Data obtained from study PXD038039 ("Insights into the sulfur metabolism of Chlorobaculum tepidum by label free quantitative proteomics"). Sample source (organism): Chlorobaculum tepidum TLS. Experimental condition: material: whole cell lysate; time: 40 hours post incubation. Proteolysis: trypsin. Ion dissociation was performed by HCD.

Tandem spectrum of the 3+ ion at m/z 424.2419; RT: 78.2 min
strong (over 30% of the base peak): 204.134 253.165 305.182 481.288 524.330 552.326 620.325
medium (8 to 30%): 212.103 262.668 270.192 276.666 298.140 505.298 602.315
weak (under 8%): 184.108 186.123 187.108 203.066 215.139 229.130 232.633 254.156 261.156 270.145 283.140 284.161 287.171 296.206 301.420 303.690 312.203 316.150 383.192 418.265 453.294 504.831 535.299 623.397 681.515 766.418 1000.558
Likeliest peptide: LRPNAVDSLTGK [99%]
Chemical formula: C54H95N17O18
Theoretical neutral mass: 1269.7041 Da
Precursor error: -0.2 ppm
Share of listed intensity explained: 88%
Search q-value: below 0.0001
Precursor neutral mass: 1269.704 Da
Interpreted peaks: 524.330 a(5), 552.326 b(5), 620.325 y(6), 481.288 b(4), 305.182 y(3), 253.165 b(2)-17, 204.134 y(2), 505.298 y(5), 270.192 b(2), 298.140 internal DSL-18, 602.315 y(6)-18, 276.666 b(5)^2, 212.103 internal PN, 186.123 y(2)-18, 418.265 y(4), 287.171 y(3)-18, 203.066 internal DS, 535.299 b(5)-17, 316.150 internal DSL, 453.294 a(4), 187.108 y(2)-17, 283.140 internal PNA, 215.139 internal LT, 232.633 b(4)-17^2, 766.418 b(7), 184.108 internal PN-28